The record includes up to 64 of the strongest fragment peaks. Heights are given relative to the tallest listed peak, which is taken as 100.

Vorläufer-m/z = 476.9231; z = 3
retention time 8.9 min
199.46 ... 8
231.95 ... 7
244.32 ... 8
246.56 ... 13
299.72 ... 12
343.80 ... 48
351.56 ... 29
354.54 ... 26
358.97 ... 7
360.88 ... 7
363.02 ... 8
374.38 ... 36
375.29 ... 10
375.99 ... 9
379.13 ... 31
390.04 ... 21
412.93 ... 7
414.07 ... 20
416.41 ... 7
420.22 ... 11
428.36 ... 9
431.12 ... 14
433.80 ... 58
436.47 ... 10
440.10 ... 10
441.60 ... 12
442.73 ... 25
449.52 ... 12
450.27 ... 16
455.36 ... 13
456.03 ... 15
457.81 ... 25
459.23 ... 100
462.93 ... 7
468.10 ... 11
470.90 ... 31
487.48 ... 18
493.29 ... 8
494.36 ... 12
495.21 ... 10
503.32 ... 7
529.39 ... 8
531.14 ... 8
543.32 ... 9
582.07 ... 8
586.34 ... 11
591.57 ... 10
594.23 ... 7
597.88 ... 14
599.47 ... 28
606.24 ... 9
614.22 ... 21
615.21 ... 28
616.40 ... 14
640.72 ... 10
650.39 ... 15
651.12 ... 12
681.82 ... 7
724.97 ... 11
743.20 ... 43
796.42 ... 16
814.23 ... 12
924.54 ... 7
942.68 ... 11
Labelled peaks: 374.38 (y3 +KAR); 487.48 (y4 +I); 244.32 (y4^2); 615.21 (y5 +Q); 343.80 (y6^2 +A); 650.39 (y11^2); 433.80 (y11^3); 414.07 (b3 +ERQ); 543.32 (b4 +E); 614.22 (b5 +A); 743.20 (b6 +E); 814.23 (b7 +A); 363.02 (b6-H2O^2); 470.90 (precursor-H2O^3); 375.29 (y3 13C); 616.40 (y5 13C)
Suggested sequence: ERQEAEAQIKAR, 0.99
Modifications: none | Elemental formula: C58H101N21O21 | Calculated monoisotopic mass: 1427.7481 Da | Precursor error: -0.4 ppm | Matched intensity: 36% | From protein: Membrane protein insertase YidC (yidC, A0A2T5IIH7) | Residues: 249-260 | Species: Trichococcus patagoniensis | Precursor neutral mass: 1427.747 Da

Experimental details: The sample comes from Trichococcus patagoniensis. Recorded for this sample: strain: DSM 18806T; material: cells; treatment: growth at 30 °C; extract: French press lysate, in-gel tryptic digest; fraction: gel slice d. The protease here was trypsin. For these measurements the instrument was LTQ Orbitrap and fragmentation was done by CID. The fragment scans are low resolution (about ±0.5 m/z).